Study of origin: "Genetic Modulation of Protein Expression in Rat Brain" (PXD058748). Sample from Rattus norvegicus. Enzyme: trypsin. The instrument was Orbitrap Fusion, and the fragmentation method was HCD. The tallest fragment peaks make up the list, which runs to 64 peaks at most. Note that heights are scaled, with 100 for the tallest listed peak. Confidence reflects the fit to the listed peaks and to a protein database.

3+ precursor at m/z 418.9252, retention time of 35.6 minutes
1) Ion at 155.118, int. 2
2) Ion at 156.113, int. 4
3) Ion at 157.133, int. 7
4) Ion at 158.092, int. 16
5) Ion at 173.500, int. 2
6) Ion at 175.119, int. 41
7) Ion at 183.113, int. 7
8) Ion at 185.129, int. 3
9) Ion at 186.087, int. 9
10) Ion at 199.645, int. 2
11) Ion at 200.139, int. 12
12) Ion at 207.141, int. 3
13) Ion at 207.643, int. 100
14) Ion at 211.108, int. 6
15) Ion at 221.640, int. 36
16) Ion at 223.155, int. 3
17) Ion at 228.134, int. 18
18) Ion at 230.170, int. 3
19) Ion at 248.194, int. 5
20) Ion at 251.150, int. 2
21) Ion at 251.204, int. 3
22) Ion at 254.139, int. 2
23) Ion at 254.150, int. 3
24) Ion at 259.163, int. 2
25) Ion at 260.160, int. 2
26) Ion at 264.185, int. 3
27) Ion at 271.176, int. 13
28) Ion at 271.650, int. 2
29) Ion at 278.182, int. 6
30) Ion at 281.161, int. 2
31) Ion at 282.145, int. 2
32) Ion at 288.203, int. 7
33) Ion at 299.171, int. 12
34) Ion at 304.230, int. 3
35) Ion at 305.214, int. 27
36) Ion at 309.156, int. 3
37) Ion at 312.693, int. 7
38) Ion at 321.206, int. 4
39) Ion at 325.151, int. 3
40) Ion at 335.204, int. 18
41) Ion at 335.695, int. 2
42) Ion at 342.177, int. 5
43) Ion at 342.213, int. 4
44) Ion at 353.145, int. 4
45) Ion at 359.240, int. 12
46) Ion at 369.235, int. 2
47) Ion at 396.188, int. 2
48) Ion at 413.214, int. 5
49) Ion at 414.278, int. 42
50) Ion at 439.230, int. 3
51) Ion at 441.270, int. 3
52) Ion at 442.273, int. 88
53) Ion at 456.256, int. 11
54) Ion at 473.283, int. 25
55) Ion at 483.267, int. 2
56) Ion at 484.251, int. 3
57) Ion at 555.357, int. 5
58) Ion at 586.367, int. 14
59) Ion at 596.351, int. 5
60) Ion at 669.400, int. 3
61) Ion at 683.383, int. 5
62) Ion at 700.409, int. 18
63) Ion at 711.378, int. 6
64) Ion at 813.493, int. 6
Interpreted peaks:
175.119  y1
288.203  y2
359.240  y3
473.283  y4
586.367  y5
700.409  y6
813.493  y7
442.273  b1
221.640  b1²⁺
555.357  b2
278.182  b2²⁺
669.400  b3
335.204  b3²⁺
158.092  y1-NH3
271.176  y2-NH3
342.213  y3-NH3
456.256  y4-NH3
683.383  y6-NH3
414.278  a1
157.133  internal AI-CO
185.129  internal AI
186.087  internal NA
200.139  internal LN-CO
228.134  internal LN
299.171  internal INA
342.177  internal NIN
413.214  internal NINA
305.214  whole tag
First choice: (tmtpro)-HLNINAIR (confidence 99%)
Formula: C49[13C]7H96N16[15N]2O14 | Error: +0.7 ppm | Share of listed intensity explained: 69% | Bonds covered: 7 of 7 | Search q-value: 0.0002 | Protein: Leucine rich repeat neuronal 6A, isoform CRA_a (Lingo1, A6J4R0) | Location: 224-231 | Species: Rattus norvegicus | Stretches of unproven order: none